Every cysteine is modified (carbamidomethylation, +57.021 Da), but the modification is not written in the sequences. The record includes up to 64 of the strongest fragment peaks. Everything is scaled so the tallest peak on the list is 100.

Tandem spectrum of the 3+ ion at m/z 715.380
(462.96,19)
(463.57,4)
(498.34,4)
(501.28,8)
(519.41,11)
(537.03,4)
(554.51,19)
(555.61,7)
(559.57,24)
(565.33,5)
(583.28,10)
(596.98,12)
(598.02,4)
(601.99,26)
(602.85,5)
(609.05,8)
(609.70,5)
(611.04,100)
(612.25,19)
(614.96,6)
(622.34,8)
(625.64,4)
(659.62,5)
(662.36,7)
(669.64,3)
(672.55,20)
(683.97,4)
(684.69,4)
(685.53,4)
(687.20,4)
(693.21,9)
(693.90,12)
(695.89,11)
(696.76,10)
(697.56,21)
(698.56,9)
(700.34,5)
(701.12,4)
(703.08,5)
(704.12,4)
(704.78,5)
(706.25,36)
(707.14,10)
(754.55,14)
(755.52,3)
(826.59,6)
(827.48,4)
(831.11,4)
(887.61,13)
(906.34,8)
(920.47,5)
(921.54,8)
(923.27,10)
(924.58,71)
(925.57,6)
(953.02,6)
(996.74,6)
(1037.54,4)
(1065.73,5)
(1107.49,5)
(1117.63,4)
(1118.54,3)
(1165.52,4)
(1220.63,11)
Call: FSHPTALPQQLPSQQLMSK(+6.02)
Estimated confidence: 99%
Next best: nothing close
Modifications: a heavy SILAC label on K19 | Molecular formula: C89[13C]6H152N26O28S | Calculated monoisotopic mass: 2143.1191 Da | Matched intensity: 50% | Protein match: La-related protein 1 (Larp1, Q6ZQ58) | Organism: Mus musculus | Stretches of unproven order: F1-L7, P8-Q9, L16-M17
Assignments:
y8	924.58
y8^2	462.96
y9	1037.54
y9^2	519.41
y10	1165.52
y10^2	583.28
y12^2	695.89
b7	754.55
b10	1107.49
b10^2	554.51
b11	1220.63
b11^2	611.04
b12^2	659.62
b13^2	703.08
b15^2	831.11
b17^2	953.02
b18^2	996.74
b11-18^2	601.99
b13-18^2	693.90
b7 13C	755.52
y8 13C	925.57

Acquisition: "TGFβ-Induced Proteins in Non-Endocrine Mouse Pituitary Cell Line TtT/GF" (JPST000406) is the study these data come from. Sample from Mus musculus. Conditions of this sample: strain: TtT/GF; material: cultured cells; silac mix: vehicle (light) and SB431542 TGFβ receptor I inhibitor (heavy); fraction: fraction 14. For digestion, trypsin was used. Instrument of acquisition: LTQ Orbitrap. Fragment tolerance: 0.5 m/z.